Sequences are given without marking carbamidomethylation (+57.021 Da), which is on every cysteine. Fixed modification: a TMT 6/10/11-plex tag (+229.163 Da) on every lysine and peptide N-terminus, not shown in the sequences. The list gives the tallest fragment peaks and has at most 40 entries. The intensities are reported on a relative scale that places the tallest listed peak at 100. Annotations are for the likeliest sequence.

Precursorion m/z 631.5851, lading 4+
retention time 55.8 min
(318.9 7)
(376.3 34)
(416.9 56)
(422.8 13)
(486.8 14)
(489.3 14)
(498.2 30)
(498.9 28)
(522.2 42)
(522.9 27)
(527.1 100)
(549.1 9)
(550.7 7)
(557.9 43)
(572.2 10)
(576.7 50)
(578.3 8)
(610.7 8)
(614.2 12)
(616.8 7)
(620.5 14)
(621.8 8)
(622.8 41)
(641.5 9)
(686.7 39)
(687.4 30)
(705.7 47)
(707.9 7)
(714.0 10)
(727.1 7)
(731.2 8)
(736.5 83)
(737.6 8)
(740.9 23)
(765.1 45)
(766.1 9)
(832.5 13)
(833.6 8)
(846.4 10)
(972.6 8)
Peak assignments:
376.3 → y1 +K
489.3 → y2 +I
318.9 → y3 2+ +M[Oxidation]
832.5 → y5 +PV
416.9 → y5 2+
498.2 → y6 2+ +Y
527.1 → y7 2+ +G
705.7 → y10 2+ +EEV
740.9 → y11 2+ +A
731.2 → b5
422.8 → b6 2+ +L
972.6 → b7 +Q
486.8 → b7 2+
557.9 → b9 2+ +AA
686.7 → b11 2+ +EE
736.5 → b12 2+ +V
765.1 → b13 2+ +G
846.4 → b14 2+ +Y
833.6 → y5 isotope
Possible peptides:
* DVDDGLQAAEEVGYPVM[Oxidation]IK 99%
Elemental formula: C105[13C]8H181N23[15N]2O37S | Intensity explained: 63% | Bond coverage: 12 of 18 | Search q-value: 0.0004 | Taxon: Homo sapiens | Order not shown by the fragments: D1-G5, P15-V16

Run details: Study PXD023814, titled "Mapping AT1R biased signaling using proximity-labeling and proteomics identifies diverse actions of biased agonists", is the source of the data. Sample source (organism): Homo sapiens. Sample details: material: cells (streptavidin-enriched proximity-labeled proteins); genotype: doxycycline-inducible AT1R-APEX overexpression; extract: biotin-streptavidin enrichment; method: TMT multiplexed labeling, Orbitrap. The proteins were cleaved with trypsin. Precursor fragmentation: CID. Fragment tolerance: 0.5 m/z.